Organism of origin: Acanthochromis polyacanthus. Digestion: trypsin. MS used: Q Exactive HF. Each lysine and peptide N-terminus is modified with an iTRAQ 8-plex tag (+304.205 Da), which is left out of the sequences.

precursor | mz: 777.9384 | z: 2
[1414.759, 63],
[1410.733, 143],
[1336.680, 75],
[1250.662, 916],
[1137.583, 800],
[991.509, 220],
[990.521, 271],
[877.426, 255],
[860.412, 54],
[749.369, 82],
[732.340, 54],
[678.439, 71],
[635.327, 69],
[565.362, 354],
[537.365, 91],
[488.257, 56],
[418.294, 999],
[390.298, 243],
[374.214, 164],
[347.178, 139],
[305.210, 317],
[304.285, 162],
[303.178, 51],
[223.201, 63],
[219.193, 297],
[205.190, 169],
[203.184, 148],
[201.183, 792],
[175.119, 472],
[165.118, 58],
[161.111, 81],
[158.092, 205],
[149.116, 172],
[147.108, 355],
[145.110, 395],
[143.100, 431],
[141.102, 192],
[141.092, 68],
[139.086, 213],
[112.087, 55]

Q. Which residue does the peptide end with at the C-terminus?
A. Arginine, symbol R.

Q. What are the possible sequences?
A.
1. LFLQNFNAGAR [firm]

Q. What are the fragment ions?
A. b1 418.294, y10 1137.583, y1 175.119, b2 565.362, intact tag 305.210, y9 990.521, y8 877.426, a1 390.298, y1-17 158.092, y4 374.214, a2 537.365, y7 749.369, b3 678.439, y6 635.327, y5 488.257, imm. R-17 112.087, y7-17 732.340, y8-17 860.412, y3 303.178

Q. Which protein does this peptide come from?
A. Parvalbumin (A0A3Q1G135), residues 66 to 76.

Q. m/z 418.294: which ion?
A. The peak at m/z 418.294 belongs to b1, i.e. the first residue (L), charge 1+.

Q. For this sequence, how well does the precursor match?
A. The m/z should be 777.9383 in theory, so the error is +0.1 ppm.

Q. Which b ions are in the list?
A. b1, b2 and b3.